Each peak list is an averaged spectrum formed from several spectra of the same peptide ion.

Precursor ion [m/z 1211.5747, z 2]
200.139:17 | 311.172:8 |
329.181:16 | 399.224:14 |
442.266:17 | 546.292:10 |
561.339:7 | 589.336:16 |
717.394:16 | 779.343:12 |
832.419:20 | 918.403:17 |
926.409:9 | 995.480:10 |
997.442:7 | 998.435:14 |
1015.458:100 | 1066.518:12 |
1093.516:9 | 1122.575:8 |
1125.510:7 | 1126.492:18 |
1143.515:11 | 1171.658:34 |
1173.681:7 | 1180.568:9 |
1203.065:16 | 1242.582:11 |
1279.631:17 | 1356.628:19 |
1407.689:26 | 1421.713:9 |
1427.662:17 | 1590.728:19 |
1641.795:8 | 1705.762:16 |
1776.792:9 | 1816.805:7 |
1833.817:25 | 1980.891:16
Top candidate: AKELFGADYANVQPHSGSQANFA, probability 0.99
Mods: none; Formula: C107H156N30O35; Matched intensity: 84%; Protein: Serine hydroxymethyltransferase (glyA, P0A825); Position in protein: 82-104
Fragment assignments: 918.403 y9, 1015.458 y10 +P, 1143.515 y11 +Q, 1242.582 y12 +V, 1356.628 y13 +N, 1427.662 y14 +A, 1590.728 y15 +Y, 1705.762 y16 +D, 1776.792 y17 +A, 1833.817 y18 +G, 1980.891 y19 +F, 200.139 b2 +AK, 329.181 b3 +E, 442.266 b4 +L, 589.336 b5 +F, 717.394 b7 +GA, 832.419 b8 +D, 995.480 b9 +Y, 1066.518 b10 +A, 1180.568 b11 +N, 1279.631 b12 +V, 1407.689 b13 +Q, 1641.795 b15 +PH, 1093.516 b21^2, 997.442 y10-H2O, 998.435 y10-NH3, 1125.510 y11-H2O, 1126.492 y11-NH3, 1816.805 y18-NH3, 311.172 b3-H2O, 561.339 a5, 1203.065 precursor-NH3^2

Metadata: Sample origin: Escherichia coli. Fragmentation by HCD.